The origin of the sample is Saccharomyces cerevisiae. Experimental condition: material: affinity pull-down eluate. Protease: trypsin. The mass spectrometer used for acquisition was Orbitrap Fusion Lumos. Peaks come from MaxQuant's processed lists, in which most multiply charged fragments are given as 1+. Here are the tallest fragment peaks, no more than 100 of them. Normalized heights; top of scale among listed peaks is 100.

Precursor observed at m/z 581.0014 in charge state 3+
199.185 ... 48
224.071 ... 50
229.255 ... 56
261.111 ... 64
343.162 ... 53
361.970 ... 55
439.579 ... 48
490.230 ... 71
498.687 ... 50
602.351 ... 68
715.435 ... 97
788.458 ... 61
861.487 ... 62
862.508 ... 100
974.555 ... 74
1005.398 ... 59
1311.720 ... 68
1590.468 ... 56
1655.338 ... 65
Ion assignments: y7 862.508 | y6 715.435 | FIND internal 490.230 | y5 602.351 | b8-H2O 861.487 | IND internal 343.162
Candidate sequences:
1. LSEHILSVFINDILK (confidence 60%)
2. none of these (confidence 40%)